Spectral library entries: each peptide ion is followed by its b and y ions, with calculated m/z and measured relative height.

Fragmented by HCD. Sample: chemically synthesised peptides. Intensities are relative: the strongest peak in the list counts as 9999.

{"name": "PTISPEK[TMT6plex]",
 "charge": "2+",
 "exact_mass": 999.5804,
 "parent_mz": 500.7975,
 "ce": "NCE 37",
 "masses": [199.108,312.192,345.205,376.276,399.224,505.318,602.371,689.403,802.487,903.535],
 "heights": [4899,800,1000,3401,700,1600,9999,7001,2500,1000],
 "label": ["b2","b3","y4++","y1","b4","y2","y3","y4","y5","y6"]}

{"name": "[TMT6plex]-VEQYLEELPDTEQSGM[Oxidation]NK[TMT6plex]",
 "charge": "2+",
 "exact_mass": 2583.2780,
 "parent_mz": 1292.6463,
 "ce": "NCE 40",
 "masses": [329.239,376.276,458.281,490.319,586.340,637.354,694.376,749.403,781.408,862.487,909.466,991.530,1120.572,1139.556,1233.656,1351.636,1445.736,1675.826],
 "heights": [4399,3798,7900,2700,9301,200,300,8398,300,5297,200,7699,9999,400,3200,300,700,200],
 "label": ["b1","y1","b2","y2","b3","y3","y4","b4","y5","b5","y6","b6","b7","y8","b8","y10","b10","b12"]}

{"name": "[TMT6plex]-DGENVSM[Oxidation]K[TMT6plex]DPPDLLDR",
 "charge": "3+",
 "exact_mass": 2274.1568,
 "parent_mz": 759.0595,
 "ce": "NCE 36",
 "masses": [175.119,345.197,516.314,531.261,631.341,645.304,649.369,668.353,725.866,728.394,744.373,825.446,831.405,880.432,1051.030],
 "heights": [2208,779,2467,390,390,649,260,390,3767,260,390,9999,260,649,260],
 "label": ["y1","b1","y4","b3","y5","b4","y9++","b8++","b9++","y6","b5","y7","b6","b12++","b15++"]}

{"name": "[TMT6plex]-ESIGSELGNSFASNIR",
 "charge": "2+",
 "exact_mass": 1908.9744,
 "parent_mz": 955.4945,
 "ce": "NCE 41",
 "masses": [175.119,288.203,359.213,402.246,446.245,483.244,489.278,559.329,560.315,616.350,703.382,707.383,794.416,832.425,908.458,945.509,965.480,1002.531,1078.564,1116.573,1203.605,1207.607,1294.639,1351.660,1464.744,1551.776,1735.870],
 "heights": [9999,1700,6401,600,6801,2900,900,1999,1100,2199,1999,800,1000,5097,300,1400,1100,1400,1300,800,500,400,400,1100,300,600,200],
 "label": ["y1","y2","b1","y3","b2","y9++","y4","b3","y5","b4","b5","y6","y7","b6","y8","b7","y9","b8","y10","b9","b10","y11","y12","y13","y14","y15","b15"]}

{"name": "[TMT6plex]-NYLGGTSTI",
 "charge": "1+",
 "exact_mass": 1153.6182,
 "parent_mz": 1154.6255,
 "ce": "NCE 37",
 "masses": [344.213,507.276,620.361,677.382,734.403,835.451,922.483,1023.531],
 "heights": [9999,7900,3501,2099,1600,1000,500,200],
 "label": ["b1","b2","b3","b4","b5","b6","b7","b8"]}

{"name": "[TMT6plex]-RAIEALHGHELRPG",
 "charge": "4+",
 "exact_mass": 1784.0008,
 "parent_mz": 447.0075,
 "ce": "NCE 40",
 "masses": [173.092,193.639,229.158,329.193,340.877,350.221,354.693,383.204,385.740,442.277,448.584,451.733,457.308,486.279,510.811,539.322,570.393,571.320,699.435,708.379,765.400,770.472,883.556,902.459],
 "heights": [4299,800,300,1000,200,5497,2800,700,5800,9999,300,900,300,1000,900,1899,300,7201,2900,1899,2400,3501,2500,400],
 "label": ["y2","b1++","b2++","y3","b7+++","b4++","y6++","y7++","b5++","y4","b10+++","y8++","b2","b11+++","b7++","b8++","b3","y5","b4","y6","y7","b5","b6","y8"]}

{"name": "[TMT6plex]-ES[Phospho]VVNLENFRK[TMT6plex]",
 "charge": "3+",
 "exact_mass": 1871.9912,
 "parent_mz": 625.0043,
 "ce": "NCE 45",
 "masses": [266.692,340.226,359.213,376.276,397.248,461.769,518.311,526.211,532.377,575.333,624.867,674.401,679.445,724.348,793.488,838.391,922.531,1035.615,1149.658,1248.726],
 "heights": [300,900,6298,9999,3100,300,700,700,400,600,1400,700,200,700,300,900,700,600,1000,700],
 "label": ["y2++","y3++","b1","y1","y4++","y5++","y6++","b2","y2","y7++","y8++","y9++","y3","b4","y4","b5","y5","y6","y7","y8"]}

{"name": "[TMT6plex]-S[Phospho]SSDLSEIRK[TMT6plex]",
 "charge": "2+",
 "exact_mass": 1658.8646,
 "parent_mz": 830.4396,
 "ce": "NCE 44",
 "masses": [376.276,487.813,532.377,545.327,645.461,974.620],
 "heights": [9999,1700,600,1100,3401,3000],
 "label": ["y1","y6++","y2","y7++","y3","y6"]}

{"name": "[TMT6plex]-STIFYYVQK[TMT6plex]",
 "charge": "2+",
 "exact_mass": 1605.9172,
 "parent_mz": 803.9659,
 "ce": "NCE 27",
 "masses": [317.202,376.276,418.250,504.334,531.334,603.403,678.402,766.466,841.466,929.529,1004.529,1076.598,1103.597,1231.656,1290.729],
 "heights": [4599,7099,4599,8900,9999,4799,7499,7299,6000,5698,4199,6000,3501,2199,1700],
 "label": ["b1","y1","b2","y2","b3","y3","b4","y4","b5","y5","b6","y6","b7","b8","y8"]}

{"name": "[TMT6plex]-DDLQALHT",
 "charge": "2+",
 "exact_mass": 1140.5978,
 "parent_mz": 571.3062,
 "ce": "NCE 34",
 "masses": [257.124,345.197,370.208,441.246,460.224,511.777,573.308,701.367,772.404,885.488],
 "heights": [9999,900,500,200,3300,1100,2099,4399,7997,4599],
 "label": ["y2","b1","y3","y4","b2","b7++","b3","b4","b5","b6"]}